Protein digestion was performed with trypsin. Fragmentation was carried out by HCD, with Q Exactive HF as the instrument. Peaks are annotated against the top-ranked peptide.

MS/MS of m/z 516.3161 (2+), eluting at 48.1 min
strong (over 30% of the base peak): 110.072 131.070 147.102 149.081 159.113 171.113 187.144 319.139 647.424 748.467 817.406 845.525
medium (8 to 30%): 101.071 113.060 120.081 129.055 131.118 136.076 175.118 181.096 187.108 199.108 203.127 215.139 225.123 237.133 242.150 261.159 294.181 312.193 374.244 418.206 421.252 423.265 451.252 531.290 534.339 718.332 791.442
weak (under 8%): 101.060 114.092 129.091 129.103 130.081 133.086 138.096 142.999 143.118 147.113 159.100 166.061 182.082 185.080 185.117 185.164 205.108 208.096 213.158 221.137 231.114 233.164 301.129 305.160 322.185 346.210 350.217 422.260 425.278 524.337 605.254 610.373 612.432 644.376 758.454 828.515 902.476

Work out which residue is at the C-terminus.
Arginine (R)

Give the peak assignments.
  175.12 y1
  322.19 y2
  421.25 y3
  534.34 y4
  647.42 y5
  748.47 y6
  845.53 y7
  423.27 y7 2+
  187.11 b2
  305.16 y2-NH3
  159.11 a2
  294.18 internal-PTL-H2O
  312.19 internal-PTL
  425.28 internal-PTLL
  120.08 F immonium

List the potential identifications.
SVPTLLVFR
Probability: 99%

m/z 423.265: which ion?
m/z 423.265 represents y7 2+, namely the last 7 residues (PTLLVFR), charge 2+.